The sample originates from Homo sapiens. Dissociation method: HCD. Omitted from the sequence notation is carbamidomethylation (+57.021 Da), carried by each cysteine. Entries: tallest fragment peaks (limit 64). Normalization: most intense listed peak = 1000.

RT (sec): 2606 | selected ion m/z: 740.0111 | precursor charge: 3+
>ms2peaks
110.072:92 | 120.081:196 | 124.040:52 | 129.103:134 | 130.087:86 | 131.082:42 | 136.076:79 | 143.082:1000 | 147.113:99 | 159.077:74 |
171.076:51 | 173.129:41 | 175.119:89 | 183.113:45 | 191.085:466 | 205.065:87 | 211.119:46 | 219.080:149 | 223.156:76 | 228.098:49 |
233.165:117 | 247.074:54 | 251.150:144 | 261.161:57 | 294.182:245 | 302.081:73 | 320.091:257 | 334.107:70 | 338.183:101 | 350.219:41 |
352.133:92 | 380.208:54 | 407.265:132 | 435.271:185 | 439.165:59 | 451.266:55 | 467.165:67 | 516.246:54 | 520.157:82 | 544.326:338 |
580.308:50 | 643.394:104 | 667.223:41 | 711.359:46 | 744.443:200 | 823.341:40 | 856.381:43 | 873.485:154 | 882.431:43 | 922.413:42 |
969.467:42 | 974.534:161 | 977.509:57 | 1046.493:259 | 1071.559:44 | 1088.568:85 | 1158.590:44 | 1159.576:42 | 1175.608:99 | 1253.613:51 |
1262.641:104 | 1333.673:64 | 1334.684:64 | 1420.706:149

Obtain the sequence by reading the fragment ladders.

At charge 3+, a precursor m/z of 740.0111 gives a neutral mass of 2217.011 Da.

y ladder, read from the C-terminal end, beginning with water plus a proton (19.018):
y1 147.113: +128.095 = K
y2 294.182: +147.069 = F
y3 407.265: +113.083 = L/I
y4 544.326: +137.061 = H
y5 643.394: +99.068 = V
y6 744.443: +101.049 = T
y7 873.485: +129.042 = E
y8 974.534: +101.049 = T
y9 1088.568: +114.034 = N
y10 1175.608: +87.040 = S
y11 1262.641: +87.033 = S
y12 1333.673: +71.032 = A
y13 1420.706: +87.033 = S
Step from the final y ion to the whole peptide (MH+): 797.31 = an unassigned stretch

With a proton (1.007) as the starting point, the b ladder from the N-terminus reads:
b2 219.080: +218.073 = a mass that would fit A + M(+15.99), or M + S
b3 334.107: +115.027 = D

From b 334.107, y 1420.706 and the neutral mass: 464.21 = an unassigned stretch

What the steps support is [218.073 Da]D[464.21 Da]SASSNTETVHLFK; they leave the rest open. Each L may be isoleucine.

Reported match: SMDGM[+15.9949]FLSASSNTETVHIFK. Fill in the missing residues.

218.073: SM, 218.073 by calculation
464.21: GM[+15.9949]FL, 464.209 by calculation
Whole peptide: calculated 2217.008 Da, measured 2217.011.

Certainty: almost certain, 99%
Peak identities: 191.085 a2; 544.326 y4; 320.091 internal DGM[+15.9949]; 294.182 y2; 744.443 y6; 120.081 F immonium; 974.534 y8; 873.485 y7; 219.080 b2; 1420.706 y13; 251.150 internal HI; 129.103 y1-H2O; 407.265 y3; 233.165 internal FL-CO; 1262.641 y11; 643.394 y5; 338.183 internal TVH; 1175.608 y10; 147.113 y1; 352.133 internal GM[+15.9949]F; 110.072 H immonium; 205.065 internal GM[+15.9949]; 130.087 y1-NH3; 1088.568 y9; 520.157 b5-H2O; 223.156 internal HI-CO; 159.077 internal SA; 334.107 b3; 1334.684 y12 isotope; 1333.673 y12; 261.161 internal FL; 451.266 internal TVHI; 247.074 internal MD; 1071.559 y9-NH3; 1158.590 y10-NH3; 131.082 internal SA-CO; 350.219 internal VHI; 667.223 b6-H2O